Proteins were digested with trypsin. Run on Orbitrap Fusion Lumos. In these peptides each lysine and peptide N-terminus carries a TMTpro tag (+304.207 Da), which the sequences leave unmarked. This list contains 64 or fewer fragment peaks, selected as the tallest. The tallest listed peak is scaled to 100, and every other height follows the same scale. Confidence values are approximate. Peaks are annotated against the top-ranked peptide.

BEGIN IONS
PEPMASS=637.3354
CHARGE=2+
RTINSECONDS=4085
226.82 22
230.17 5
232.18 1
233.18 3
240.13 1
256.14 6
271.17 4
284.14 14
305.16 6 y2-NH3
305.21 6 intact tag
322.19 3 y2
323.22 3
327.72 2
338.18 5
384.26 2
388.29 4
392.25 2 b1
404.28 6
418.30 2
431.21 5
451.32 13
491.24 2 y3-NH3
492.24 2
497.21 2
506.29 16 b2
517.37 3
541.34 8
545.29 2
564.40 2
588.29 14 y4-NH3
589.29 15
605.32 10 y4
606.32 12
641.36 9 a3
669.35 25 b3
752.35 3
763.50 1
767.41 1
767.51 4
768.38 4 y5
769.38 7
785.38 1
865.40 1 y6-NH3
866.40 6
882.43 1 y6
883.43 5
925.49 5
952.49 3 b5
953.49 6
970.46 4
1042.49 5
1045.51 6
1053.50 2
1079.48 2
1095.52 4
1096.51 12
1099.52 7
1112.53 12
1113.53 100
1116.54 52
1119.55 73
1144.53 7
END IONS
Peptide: SNYPWFR
Assignment confidence: 98%
Other contenders: none found
Mods: only the fixed ones | Theoretical neutral mass: 1272.6576 Da | Precursor error: -1.1 ppm | Matched intensity: 18% | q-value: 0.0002 | Measured neutral mass: 1272.656 Da